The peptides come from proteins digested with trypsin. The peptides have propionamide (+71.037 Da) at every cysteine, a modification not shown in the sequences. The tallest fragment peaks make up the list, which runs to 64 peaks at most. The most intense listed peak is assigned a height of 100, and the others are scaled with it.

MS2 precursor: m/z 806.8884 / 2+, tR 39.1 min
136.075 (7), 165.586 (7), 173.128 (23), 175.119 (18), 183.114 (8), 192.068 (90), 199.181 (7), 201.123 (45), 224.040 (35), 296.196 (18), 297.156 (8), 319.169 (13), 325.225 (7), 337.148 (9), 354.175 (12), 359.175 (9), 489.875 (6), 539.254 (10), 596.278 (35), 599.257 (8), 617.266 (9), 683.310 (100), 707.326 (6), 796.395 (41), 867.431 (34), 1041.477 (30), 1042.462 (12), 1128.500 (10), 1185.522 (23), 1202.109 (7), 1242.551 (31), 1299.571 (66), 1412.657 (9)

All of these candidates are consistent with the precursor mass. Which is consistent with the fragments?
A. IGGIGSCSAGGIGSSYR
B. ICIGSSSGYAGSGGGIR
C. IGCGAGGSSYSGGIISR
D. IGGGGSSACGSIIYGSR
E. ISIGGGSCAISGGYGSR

Pick E, ISIGGGSCAISGGYGSR. Matched b and y ions per candidate: 4 for A, 1 for B, 1 for C, 2 for D and 14 for E.

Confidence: confident
Identified fragments: 136.075 imm Y, 173.128 a(2), 175.119 y(1), 183.114 b(2)-18, 201.123 b(2), 296.196 b(3)-18, 319.169 y(3), 359.175 int CAI, 539.254 y(5), 596.278 y(6), 683.310 y(7), 796.395 y(8), 867.431 y(9), 1041.477 y(10), 1128.500 y(11), 1185.522 y(12), 1242.551 y(13), 1299.571 y(14), 1412.657 y(15)